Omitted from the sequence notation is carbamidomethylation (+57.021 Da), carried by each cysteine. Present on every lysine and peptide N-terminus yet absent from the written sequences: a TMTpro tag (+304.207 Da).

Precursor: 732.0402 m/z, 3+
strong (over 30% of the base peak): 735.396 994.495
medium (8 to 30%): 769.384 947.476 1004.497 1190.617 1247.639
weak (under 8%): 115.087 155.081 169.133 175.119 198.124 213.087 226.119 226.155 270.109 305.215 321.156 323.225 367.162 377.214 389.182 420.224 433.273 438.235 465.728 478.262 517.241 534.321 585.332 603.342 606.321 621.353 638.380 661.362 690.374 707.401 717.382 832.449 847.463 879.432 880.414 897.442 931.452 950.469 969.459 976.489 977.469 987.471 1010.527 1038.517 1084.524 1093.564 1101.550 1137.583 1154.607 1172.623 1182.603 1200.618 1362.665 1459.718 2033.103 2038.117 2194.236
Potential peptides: {"QTSNPN(+0.98)GPVPQYQTTTR": "99%"}
Mods: deamidation on N6 | Formula: C87[13C]7H149N25[15N]2O33 | Monoisotopic mass: 2193.0987 Da | Bonds covered: 15 of 16 | Protein match: Plakophilin 4 (Pkp4, F1M2K6)
Interpreted peaks: 175.119: y1 | 377.214: y3 | 478.262: y4 | 606.321: y5 | 769.384: y6 | 897.442: y7 | 994.495: y8 | 1093.564: y9 | 1190.617: y10 | 1247.639: y11 | 1362.665: y12 | 1459.718: y13 | 433.273: b1 | 534.321: b2 | 621.353: b3 | 735.396: b4 | 832.449: b5 | 947.476: b6 | 1004.497: b7 | 1101.550: b8 | 1200.618: b9 | 879.432: y7-H2O | 880.414: y7-NH3 | 976.489: y8-H2O | 977.469: y8-NH3 | 603.342: b3-H2O | 717.382: b4-H2O | 987.471: b7-NH3 | 1084.524: b8-NH3 | 1182.603: b9-H2O | 707.401: a4 | 1172.623: a9 | 155.081: GP internal | 198.124: PQ-CO internal | 213.087: PN(+0.98) internal | 226.119: PQ internal | 270.109: PN(+0.98)G internal | 367.162: PN(+0.98)GP internal | 389.182: PQY internal | 517.241: PQYQ internal | 305.215: intact tag

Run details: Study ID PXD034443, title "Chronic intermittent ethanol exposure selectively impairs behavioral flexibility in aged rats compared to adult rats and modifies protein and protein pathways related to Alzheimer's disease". This one is from Rattus norvegicus. Conditions of this sample: material: hippocampus; time: young adult (8 weeks old at start); tmt mix: ethanol gavage and water gavage rats; fraction: 15. Cleavage enzyme: trypsin. Recorded on Q Exactive HF.